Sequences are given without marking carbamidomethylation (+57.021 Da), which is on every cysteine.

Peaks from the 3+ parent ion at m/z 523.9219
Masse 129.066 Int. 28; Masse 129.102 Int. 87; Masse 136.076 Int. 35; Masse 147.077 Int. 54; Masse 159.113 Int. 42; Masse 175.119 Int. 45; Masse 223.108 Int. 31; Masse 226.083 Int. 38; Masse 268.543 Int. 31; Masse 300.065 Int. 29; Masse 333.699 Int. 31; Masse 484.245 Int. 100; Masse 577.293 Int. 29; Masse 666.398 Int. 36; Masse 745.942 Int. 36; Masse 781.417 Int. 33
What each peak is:
y5	666.398
y5^2	333.699
y6	781.417
y8^2	484.245
y10^2	577.293
y1-H2O	129.102
a2	147.077
imm(Y)	136.076
Proposed peptides:
1) SSNQSVGEDSYLRK, probability 0.90
Modifications: none | Elemental formula: C64H104N20O26 | Precursor error: +0.5 ppm | Cleavages seen: 4 of 13 | Protein: Splicing factor, arginine/serine-rich 14 (Predicted) (Sugp2, A6KA71) | Location: 89-102 | Measured neutral mass: 1568.744 Da | Stretches of unproven order: S1-Q4, S5-V6, G7-E8, S10-K14

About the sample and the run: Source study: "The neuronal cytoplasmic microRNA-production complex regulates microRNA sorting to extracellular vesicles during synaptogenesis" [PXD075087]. The sample under study is from Rattus norvegicus. Proteomics of TRBP immunoprecipitates from rat primary neurons at 7 days in vitro, to find TRBP-interacting RNA-binding proteins. The study links TRBP to microRNA sorting into extracellular vesicles. Only TRBP immunoprecipitation runs are shown here. Sample details: material: primary embryonic neurons; time: 7 days in vitro; treatment: TRBP antibody immunoprecipitation. Cleavage enzyme: trypsin. Analysis was carried out on Q Exactive Plus.